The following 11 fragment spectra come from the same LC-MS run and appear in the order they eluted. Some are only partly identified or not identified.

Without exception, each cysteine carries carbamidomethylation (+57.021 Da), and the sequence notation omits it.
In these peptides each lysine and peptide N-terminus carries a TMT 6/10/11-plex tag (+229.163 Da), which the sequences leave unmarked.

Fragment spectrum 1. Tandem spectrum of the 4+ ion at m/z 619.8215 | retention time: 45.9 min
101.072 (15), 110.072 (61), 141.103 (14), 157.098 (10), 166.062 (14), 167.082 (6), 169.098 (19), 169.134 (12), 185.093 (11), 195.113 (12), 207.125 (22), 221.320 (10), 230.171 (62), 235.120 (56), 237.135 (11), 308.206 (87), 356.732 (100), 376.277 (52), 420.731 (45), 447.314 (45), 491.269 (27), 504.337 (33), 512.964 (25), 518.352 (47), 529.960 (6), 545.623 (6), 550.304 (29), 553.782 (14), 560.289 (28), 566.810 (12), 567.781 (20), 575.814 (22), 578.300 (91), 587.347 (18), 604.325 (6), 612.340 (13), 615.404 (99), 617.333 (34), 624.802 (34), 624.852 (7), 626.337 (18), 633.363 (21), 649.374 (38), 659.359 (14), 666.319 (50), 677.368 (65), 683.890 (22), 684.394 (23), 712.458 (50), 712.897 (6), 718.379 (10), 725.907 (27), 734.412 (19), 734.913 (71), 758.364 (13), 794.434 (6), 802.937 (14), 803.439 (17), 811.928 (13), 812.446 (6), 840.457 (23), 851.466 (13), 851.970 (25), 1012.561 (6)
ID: SSSSVPHTTPRPVS[Phospho]QDGAK (80%); or SSSSVPHTT[Phospho]PRPVSQDGAK (20%)
Localization is not certain.
Protein match: Neuronal tyrosine-phosphorylated phosphoinositide-3-kinase adapter 2 (Nyap2, Q8BM65)
Fragment ions (top candidate): y_1 at 376.277 | y_2 at 447.314 | y_3 at 504.337 | b_3 at 491.269 | b_4 at 578.300 | b_5 at 677.368 | y_8-H3PO4 at 1012.561 | y_10-H3PO4 2+ at 633.363 | y_11-H3PO4 2+ at 683.890 | y_12-H3PO4 2+ at 734.412 | y_13-H3PO4 2+ at 802.937 | y_14-H3PO4 2+ at 851.466 | b_4-H2O at 560.289 | b_5-H2O at 659.359 | a_4 at 550.304 | a_5 at 649.374 | imm. Q at 101.072 | imm. H at 110.072 | tag ion at 230.171 | y_11-H3PO4 2+ isotope at 684.394 | y_13-H3PO4 2+ isotope at 803.439 | y_14-H3PO4 2+ isotope at 851.970

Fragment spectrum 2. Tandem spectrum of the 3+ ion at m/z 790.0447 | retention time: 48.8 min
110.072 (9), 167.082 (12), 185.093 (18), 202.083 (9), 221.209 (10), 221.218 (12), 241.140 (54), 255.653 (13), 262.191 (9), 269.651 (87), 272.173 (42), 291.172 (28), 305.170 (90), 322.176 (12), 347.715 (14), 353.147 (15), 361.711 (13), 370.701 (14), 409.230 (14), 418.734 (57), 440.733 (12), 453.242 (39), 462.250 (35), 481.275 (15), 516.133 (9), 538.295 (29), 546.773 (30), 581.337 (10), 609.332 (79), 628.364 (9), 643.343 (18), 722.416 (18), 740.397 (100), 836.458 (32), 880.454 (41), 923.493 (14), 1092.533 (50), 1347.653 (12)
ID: GGHGAINSPSAPDAS[Phospho]PPHHPR (99%)
Modifications: phosphorylation on S15; Monoisotopic mass: 2367.1072 Da; Mass error: +2.1 ppm; Bond coverage: 10 of 20; Protein match: non-specific serine/threonine protein kinase (Lmtk3, A0A3B2WCD2); Residues whose order the peaks leave open: G1-H3, P9-S15, P17-H18, P20-R21
Fragment ions: y_2 at 272.173 | y_3 at 409.230 | y_5 at 643.343 | y_5 2+ at 322.176 | y_6 at 740.397 | y_6 2+ at 370.701 | b_3 at 481.275 | b_3 2+ at 241.140 | b_4 at 538.295 | b_4 2+ at 269.651 | b_5 at 609.332 | b_5 2+ at 305.170 | b_6 at 722.416 | b_6 2+ at 361.711 | b_7 at 836.458 | b_7 2+ at 418.734 | b_8 at 923.493 | b_8 2+ at 462.250 | y_8-H3PO4 at 880.454 | y_8-H3PO4 2+ at 440.733 | y_10-H3PO4 at 1092.533 | y_10-H3PO4 2+ at 546.773 | y_13-H3PO4 at 1347.653 | b_8-H2O 2+ at 453.242 | a_5 at 581.337 | internal SP-H2O at 167.082 | internal SP at 185.093 | internal NS at 202.083 | imm. H at 110.072

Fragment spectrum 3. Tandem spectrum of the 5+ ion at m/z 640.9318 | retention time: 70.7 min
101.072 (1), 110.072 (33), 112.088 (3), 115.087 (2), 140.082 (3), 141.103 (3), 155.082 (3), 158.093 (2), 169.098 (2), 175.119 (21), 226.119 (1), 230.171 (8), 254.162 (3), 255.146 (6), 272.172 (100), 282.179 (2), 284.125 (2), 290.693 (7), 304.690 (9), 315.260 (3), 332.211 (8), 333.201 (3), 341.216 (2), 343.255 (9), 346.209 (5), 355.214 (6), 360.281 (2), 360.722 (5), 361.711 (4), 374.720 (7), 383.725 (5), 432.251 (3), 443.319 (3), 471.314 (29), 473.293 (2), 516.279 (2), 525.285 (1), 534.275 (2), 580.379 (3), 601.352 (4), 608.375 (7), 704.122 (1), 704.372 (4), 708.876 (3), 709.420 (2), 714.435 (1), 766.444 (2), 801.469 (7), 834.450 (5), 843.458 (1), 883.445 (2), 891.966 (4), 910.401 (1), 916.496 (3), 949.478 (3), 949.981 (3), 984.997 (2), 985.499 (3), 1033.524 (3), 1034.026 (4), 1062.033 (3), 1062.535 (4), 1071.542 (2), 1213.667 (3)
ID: LQHTGPADDGATRS[Phospho]PSIDSIQKDPR (50%); or LQHTGPADDGATRSPSIDS[Phospho]IQKDPR (15%); or LQHTGPADDGATRSPS[Phospho]IDSIQKDPR (15%); or LQHTGPADDGAT[Phospho]RSPSIDSIQKDPR (10%)
Localization is not certain.
Protein match: Plakophilin-4 (Pkp4, Q68FH0)
Fragment ions (top candidate): y_1 at 175.119 | y_2 at 272.172 | b_1 at 343.255 | b_2 at 471.314 | b_3 at 608.375 | b_3 2+ at 304.690 | b_4 at 709.420 | b_4 2+ at 355.214 | b_5 at 766.444 | b_5 2+ at 383.725 | b_6 2+ at 432.251 | b_8 2+ at 525.285 | y_1-NH3 at 158.093 | y_2-H2O at 254.162 | y_2-NH3 at 255.146 | b_4-H2O 2+ at 346.209 | b_5-H2O 2+ at 374.720 | b_8-H2O 2+ at 516.279 | a_1 at 315.260 | a_2 at 443.319 | a_3 at 580.379 | internal PA-CO at 141.103 | internal GP at 155.082 | internal PA at 169.098 | internal GPA at 226.119 | internal PAD at 284.125 | internal KD at 473.293 | internal QKD at 601.352 | internal IQKD at 714.435 | imm. Q at 101.072 | imm. H at 110.072 | imm. R-NH3 at 112.088 | tag ion at 230.171

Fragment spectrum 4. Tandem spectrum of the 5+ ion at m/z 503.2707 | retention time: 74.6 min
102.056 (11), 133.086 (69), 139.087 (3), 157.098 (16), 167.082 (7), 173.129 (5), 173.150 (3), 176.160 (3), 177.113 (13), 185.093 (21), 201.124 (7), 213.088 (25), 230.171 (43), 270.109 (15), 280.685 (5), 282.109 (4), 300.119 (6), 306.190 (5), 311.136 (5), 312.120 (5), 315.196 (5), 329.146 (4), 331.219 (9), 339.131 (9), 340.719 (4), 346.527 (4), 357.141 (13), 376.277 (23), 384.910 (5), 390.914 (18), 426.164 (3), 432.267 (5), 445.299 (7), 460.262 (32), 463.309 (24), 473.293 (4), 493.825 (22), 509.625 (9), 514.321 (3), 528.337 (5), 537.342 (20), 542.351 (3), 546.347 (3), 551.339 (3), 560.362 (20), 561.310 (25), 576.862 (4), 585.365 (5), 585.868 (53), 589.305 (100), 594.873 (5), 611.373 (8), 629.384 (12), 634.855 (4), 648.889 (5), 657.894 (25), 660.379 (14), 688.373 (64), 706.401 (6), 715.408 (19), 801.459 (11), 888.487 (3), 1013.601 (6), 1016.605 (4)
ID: TEEVLSPDGSPSKS[Phospho]PSK (99%)
Modifications: phosphorylation on S14; Monoisotopic mass: 2511.3078 Da; Mass error: +3.7 ppm; Bond coverage: 10 of 16; Protein match: Gamma-adducin (Add3, Q9QYB5); Residues whose order the peaks leave open: P7-S10, P11-S14
Fragment ions: y_1 at 376.277 | y_2 at 463.309 | y_3 at 560.362 | y_3 2+ at 280.685 | y_7 2+ at 634.855 | b_1 at 331.219 | b_2 at 460.262 | b_3 at 589.305 | b_4 at 688.373 | b_5 at 801.459 | b_6 at 888.487 | y_2-H2O at 445.299 | y_3-H2O at 542.351 | y_4-H3PO4 at 629.384 | y_4-H3PO4 2+ at 315.196 | y_5-H3PO4 2+ at 493.825 | y_6-H3PO4 2+ at 537.342 | y_7-H3PO4 2+ at 585.868 | y_9-H3PO4 2+ at 657.894 | y_10-H3PO4 2+ at 715.408 | a_2 at 432.267 | a_3 at 561.310 | a_4 at 660.379 | internal SP-CO at 157.098 | internal SP-H2O at 167.082 | internal LS-CO at 173.129 | internal SP at 185.093 | internal LS at 201.124 | internal PD at 213.088 | internal PDG at 270.109 | internal SPD-H2O at 282.109 | internal SPD at 300.119 | internal GSPS at 329.146 | internal SPDG at 357.141 | imm. E at 102.056 | tag ion at 230.171

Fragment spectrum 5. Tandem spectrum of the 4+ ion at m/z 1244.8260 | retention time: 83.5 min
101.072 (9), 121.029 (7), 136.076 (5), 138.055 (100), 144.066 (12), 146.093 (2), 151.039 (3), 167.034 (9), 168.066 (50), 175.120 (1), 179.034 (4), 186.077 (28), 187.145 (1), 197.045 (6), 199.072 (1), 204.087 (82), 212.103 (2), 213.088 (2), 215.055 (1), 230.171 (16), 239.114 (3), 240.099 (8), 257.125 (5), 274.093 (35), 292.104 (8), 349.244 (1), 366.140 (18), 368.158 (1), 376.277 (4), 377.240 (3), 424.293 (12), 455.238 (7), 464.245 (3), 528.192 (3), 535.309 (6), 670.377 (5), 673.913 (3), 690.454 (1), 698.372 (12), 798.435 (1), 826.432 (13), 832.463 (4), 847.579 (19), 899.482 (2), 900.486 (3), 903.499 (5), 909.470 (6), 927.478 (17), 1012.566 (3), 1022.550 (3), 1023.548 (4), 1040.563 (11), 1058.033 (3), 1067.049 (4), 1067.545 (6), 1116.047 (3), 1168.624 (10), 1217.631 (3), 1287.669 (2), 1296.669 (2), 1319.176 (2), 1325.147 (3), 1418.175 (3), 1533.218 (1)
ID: FTGYQTIQQQSSSETEGEGGNTADAS[Phospho]SEEEGDRVEDGKGK (35%); or FTGYQTIQQQSSSETEGEGGNTADASS[Phospho]EEEGDRVEDGKGK (35%)
Localization is not certain.
Fragment ions (top candidate): y_1 at 376.277 | y_4 at 847.579 | y_4 2+ at 424.293 | y_8 2+ at 673.913 | b_1 at 377.240 | b_3 at 535.309 | b_4 at 698.372 | b_5 at 826.432 | b_6 at 927.478 | b_7 at 1040.563 | b_8 at 1168.624 | y_16-H3PO4 2+ at 1067.049 | b_6-H2O at 909.470 | b_7-H2O at 1022.550 | a_1 at 349.244 | a_4 at 670.377 | a_5 at 798.435 | a_6 at 899.482 | a_7 at 1012.566 | imm. Q at 101.072 | imm. Y at 136.076 | tag ion at 230.171 | b_7-H2O isotope at 1023.548 | y_16-H3PO4 2+ isotope at 1067.545

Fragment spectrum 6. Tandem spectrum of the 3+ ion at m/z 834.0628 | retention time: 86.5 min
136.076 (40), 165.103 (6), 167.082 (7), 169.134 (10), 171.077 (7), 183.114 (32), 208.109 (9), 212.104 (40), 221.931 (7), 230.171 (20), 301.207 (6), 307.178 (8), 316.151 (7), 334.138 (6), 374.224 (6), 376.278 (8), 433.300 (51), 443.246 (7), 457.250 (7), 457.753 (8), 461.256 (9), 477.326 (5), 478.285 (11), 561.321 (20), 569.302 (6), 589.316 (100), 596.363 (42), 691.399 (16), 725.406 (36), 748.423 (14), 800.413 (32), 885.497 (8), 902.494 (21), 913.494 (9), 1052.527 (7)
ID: GSSQPNLS[Phospho]TSYSEQEYGK (30%); or GSSQPNLSTSYS[Phospho]EQEYGK (20%); or GSSQPNLSTS[Phospho]YSEQEYGK (20%); or GSSQPNLST[Phospho]SYSEQEYGK (15%)
Localization is not certain.
Protein match: Epsin-2 (Epn2, Q8CHU3)
Fragment ions (top candidate): y_1 at 376.278 | y_2 at 433.300 | y_3 at 596.363 | y_4 at 725.406 | b_2 at 374.224 | b_3 at 461.256 | b_4 at 589.316 | b_6 at 800.413 | b_7 at 913.494 | b_3-H2O at 443.246 | a_4 at 561.321 | a_7 at 885.497 | internal PN at 212.104 | imm. Y at 136.076 | tag ion at 230.171

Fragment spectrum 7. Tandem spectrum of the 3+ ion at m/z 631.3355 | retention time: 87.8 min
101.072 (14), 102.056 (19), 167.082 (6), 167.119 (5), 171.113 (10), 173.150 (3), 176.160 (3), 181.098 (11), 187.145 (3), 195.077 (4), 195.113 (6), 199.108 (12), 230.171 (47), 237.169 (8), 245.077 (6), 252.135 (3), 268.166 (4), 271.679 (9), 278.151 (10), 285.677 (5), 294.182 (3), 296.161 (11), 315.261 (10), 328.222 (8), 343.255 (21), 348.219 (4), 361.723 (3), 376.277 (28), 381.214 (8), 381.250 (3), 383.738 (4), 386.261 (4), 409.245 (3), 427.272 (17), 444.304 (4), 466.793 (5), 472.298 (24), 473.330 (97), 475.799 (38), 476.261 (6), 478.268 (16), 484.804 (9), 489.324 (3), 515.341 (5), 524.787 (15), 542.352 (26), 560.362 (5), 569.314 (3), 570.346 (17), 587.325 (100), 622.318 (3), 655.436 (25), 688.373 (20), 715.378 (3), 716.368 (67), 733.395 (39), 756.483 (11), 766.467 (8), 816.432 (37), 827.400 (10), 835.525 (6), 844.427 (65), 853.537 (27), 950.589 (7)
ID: LEDEQPPTLS[Phospho]PK (99%)
Modifications: phosphorylation on S10; Monoisotopic mass: 1890.9746 Da; Mass error: +5.3 ppm; Bond coverage: 8 of 11; Protein match: Calcium-activated potassium channel subunit alpha-1 (Kcnma1, Q08460); Residues whose order the peaks leave open: P7-S10
Fragment ions: y_1 at 376.277 | y_2 at 473.330 | y_2 2+ at 237.169 | y_6 2+ at 476.261 | y_7 2+ at 524.787 | b_1 at 343.255 | b_2 at 472.298 | b_3 at 587.325 | b_4 at 716.368 | b_5 at 844.427 | y_3-H3PO4 at 542.352 | y_3-H2O at 622.318 | y_3-H3PO4 2+ at 271.679 | y_4-H3PO4 at 655.436 | y_4-H3PO4 2+ at 328.222 | y_5-H3PO4 at 756.483 | y_6-H3PO4 at 853.537 | y_6-H3PO4 2+ at 427.272 | y_7-H3PO4 at 950.589 | y_7-H3PO4 2+ at 475.799 | b_3-H2O at 569.314 | b_5-NH3 at 827.400 | a_1 at 315.261 | a_2 at 444.304 | a_4 at 688.373 | a_5 at 816.432 | internal PP-CO at 167.119 | internal PT-CO at 171.113 | internal PT-H2O at 181.098 | internal PP at 195.113 | internal PT at 199.108 | internal ED at 245.077 | internal PPT-H2O at 278.151 | internal PPT at 296.161 | internal PPTL at 409.245 | imm. Q at 101.072 | imm. E at 102.056 | tag ion at 230.171

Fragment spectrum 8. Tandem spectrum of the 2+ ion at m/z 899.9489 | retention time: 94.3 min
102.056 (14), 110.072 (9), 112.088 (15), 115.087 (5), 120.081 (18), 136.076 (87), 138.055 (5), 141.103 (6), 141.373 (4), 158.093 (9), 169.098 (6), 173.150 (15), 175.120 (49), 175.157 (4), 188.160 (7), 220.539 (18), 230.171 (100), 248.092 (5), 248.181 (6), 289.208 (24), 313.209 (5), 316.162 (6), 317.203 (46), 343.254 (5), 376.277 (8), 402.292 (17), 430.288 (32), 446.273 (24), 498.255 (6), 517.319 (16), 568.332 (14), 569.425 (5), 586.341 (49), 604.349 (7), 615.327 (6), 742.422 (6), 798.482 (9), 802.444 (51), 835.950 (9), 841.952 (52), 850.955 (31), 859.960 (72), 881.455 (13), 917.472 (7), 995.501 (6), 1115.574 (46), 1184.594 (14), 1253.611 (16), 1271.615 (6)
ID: SLSS[Phospho]PTDNLELSAR (95%)
Modifications: phosphorylation on S4; Monoisotopic mass: 1797.8713 Da; Mass error: +6.7 ppm; Bond coverage: 8 of 13; Protein match: ARF GTPase-activating protein GIT1 (Git1, Q68FF6); Residues whose order the peaks leave open: P5-T6, N8-E10, L11-A13
Fragment ions: y_1 at 175.120 | y_4 at 446.273 | y_7 at 802.444 | y_8 at 917.472 | y_10 at 1115.574 | b_1 at 317.203 | b_2 at 430.288 | b_3 at 517.319 | y_1-NH3 at 158.093 | y_3-NH3 at 316.162 | y_11-H3PO4 at 1184.594 | y_12-H3PO4 at 1271.615 | b_4-H3PO4 at 586.341 | a_1 at 289.208 | a_2 at 402.292 | prec-H3PO4 2+ at 850.955 | imm. E at 102.056 | imm. R-NH3 at 112.088 | tag ion at 230.171

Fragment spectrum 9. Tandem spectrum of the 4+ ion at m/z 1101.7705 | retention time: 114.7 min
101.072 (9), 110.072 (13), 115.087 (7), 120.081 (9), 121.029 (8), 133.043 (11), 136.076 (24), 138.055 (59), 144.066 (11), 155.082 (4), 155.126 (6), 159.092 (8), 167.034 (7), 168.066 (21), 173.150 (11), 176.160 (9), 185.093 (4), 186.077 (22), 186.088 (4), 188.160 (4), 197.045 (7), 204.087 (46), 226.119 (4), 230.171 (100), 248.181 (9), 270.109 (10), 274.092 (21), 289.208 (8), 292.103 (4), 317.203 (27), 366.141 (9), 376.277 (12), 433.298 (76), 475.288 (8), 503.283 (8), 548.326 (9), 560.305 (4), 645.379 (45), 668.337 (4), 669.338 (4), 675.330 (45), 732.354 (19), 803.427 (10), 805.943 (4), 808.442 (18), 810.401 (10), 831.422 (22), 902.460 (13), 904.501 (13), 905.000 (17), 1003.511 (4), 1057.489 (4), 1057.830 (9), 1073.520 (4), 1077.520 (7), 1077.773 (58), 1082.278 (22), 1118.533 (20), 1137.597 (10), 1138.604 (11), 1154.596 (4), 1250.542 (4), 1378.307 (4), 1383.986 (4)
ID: SWGDGVATDCCETTFIEDRS[Phospho]PTKDSLEYPDGK (80%); or SWGDGVATDCCET[Phospho]TFIEDRSPTKDSLEYPDGK (5%); or SWGDGVATDCCETT[Phospho]FIEDRSPTKDSLEYPDGK (5%)
Localization is not certain.
Protein match: Synapse differentiation-inducing gene protein 1 (Syndig1, A2ANU3)
Fragment ions (top candidate): y_1 at 376.277 | y_2 at 433.298 | y_3 at 548.326 | y_4 at 645.379 | y_5 at 808.442 | y_8 at 1137.597 | y_12 2+ at 904.501 | b_1 at 317.203 | b_2 at 503.283 | b_3 at 560.305 | b_4 at 675.330 | b_5 at 732.354 | b_6 at 831.422 | b_7 at 902.460 | b_8 at 1003.511 | b_9 at 1118.533 | a_1 at 289.208 | a_2 at 475.288 | a_6 at 803.427 | internal PDG at 270.109 | imm. F at 120.081 | imm. C(cam) at 133.043 | imm. Y at 136.076 | imm. W at 159.092 | tag ion at 230.171 | y_12 2+ isotope at 905.000 | y_8 isotope at 1138.604

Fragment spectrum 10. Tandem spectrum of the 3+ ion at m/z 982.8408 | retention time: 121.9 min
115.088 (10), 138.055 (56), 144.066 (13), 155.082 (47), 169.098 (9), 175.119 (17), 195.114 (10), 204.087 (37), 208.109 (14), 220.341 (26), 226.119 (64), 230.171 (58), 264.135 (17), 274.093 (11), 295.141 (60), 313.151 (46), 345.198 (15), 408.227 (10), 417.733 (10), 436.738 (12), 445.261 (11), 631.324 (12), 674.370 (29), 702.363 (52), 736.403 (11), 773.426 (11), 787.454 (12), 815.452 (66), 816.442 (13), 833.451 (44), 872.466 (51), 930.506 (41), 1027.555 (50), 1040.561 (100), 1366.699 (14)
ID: DQTGALGPAPGASILSSS[Phospho]PPPPSTLYR (55%); or DQTGALGPAPGASILSS[Phospho]SPPPPSTLYR (15%); or DQTGALGPAPGASILS[Phospho]SSPPPPSTLYR (10%); or DQTGALGPAPGAS[Phospho]ILSSSPPPPSTLYR (5%)
Localization is not certain.
Protein match: Neuronal tyrosine-phosphorylated phosphoinositide-3-kinase adapter 2 (Nyap2, Q8BM65)
Fragment ions (top candidate): y_1 at 175.119 | y_6 at 736.403 | y_7 at 833.451 | y_8 at 930.506 | y_9 at 1027.555 | b_1 at 345.198 | b_4 at 631.324 | b_5 at 702.363 | b_6 at 815.452 | b_7 at 872.466 | b_9 at 1040.561 | y_7-H2O 2+ at 408.227 | a_2 at 445.261 | a_5 at 674.370 | a_6 at 787.454 | internal GP at 155.082 | internal PA at 169.098 | internal PP at 195.114 | internal GPA at 226.119 | internal PGAS at 313.151 | tag ion at 230.171

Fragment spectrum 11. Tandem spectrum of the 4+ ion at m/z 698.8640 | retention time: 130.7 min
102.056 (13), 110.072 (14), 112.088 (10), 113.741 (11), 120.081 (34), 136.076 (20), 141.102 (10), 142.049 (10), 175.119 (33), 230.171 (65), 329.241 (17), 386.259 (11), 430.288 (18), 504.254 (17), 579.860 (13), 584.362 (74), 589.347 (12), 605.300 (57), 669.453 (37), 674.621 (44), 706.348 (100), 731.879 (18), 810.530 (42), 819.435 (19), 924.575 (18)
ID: VTPGILNLS[Phospho]PDNSAGDLLTTSQNR (75%); or VTPGILNLSPDNS[Phospho]AGDLLTTSQNR (15%)
Localization is not certain.
Protein match: NAC-alpha domain-containing protein 1 (Nacad, Q5SWP3)
Fragment ions (top candidate): y_1 at 175.119 | y_4 at 504.254 | y_5 at 605.300 | y_6 at 706.348 | y_7 at 819.435 | b_1 at 329.241 | b_2 at 430.288 | b_4 at 584.362 | b_6 at 810.530 | b_7 at 924.575 | imm. R-NH3 at 112.088 | tag ion at 230.171

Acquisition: The sample originates from Mus musculus. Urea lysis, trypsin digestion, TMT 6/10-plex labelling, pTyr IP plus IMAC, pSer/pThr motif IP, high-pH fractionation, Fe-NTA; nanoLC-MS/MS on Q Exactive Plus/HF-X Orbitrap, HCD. Sample details: method: TMT labelled, phosphopeptide enrichment, LC-MS/MS. Protease used: trypsin. Acquired with HCD fragmentation.